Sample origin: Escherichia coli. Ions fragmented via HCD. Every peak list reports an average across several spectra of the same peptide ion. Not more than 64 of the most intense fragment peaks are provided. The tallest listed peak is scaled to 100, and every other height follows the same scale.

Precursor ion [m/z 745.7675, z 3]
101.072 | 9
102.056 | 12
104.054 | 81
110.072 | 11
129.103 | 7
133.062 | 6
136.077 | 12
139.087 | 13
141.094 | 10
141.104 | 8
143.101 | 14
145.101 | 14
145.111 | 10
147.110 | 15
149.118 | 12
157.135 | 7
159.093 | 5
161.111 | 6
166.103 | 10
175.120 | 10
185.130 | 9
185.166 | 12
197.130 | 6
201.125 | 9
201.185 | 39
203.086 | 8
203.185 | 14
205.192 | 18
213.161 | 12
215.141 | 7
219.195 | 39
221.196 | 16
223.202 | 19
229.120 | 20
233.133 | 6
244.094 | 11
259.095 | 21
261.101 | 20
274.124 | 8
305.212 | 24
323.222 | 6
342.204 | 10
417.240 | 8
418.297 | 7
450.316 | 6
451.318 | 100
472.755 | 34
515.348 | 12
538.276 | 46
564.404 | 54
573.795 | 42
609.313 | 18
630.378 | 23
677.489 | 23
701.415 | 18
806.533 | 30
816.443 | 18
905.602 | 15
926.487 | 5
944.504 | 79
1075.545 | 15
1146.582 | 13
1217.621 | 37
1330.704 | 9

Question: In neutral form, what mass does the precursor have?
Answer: In daltons, 2234.281, from (m/z − 1.00728) × 3.

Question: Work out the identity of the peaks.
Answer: 451.318 -> y1 +K(itraq8), 564.404 -> y2 +L, 677.489 -> y3 +L, 806.533 -> y4 +E, 905.602 -> y5 +V, 515.348 -> b2 +(itraq8)-PL, 630.378 -> b3 +D, 701.415 -> b4 +A, 816.443 -> b5 +N(deam), 944.504 -> b6 +Q, 1075.545 -> b7 +M, 1146.582 -> b8 +A, 1217.621 -> b9 +A, 1330.704 -> b10 +L, 926.487 -> b6-H2O, 157.135 -> int. AL-CO, 185.130 -> int. AL, 185.166 -> int. LV-CO, 201.125 -> int. LD-CO, 203.086 -> int. MA, 213.161 -> int. LV, 229.120 -> int. LD, 244.094 -> int. N(deam)Q, 274.124 -> int. MAA, 342.204 -> int. LVE, 101.072 -> Imm-Q, 102.056 -> Imm-E, 104.054 -> Imm-M, 305.212 -> whole tag

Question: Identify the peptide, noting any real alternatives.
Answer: (itraq8)-PLDAN(deam)QMAALVELLK(itraq8) (99%)

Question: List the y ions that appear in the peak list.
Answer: y1, y2, y3, y4 and y5.

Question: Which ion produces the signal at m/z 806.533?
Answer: For m/z 806.533, the assignment is y4: the last 4 residues (ELLK), charge 1+.

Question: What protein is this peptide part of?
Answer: Aconitate hydratase B (acnB, P36683), residues 21 to 35.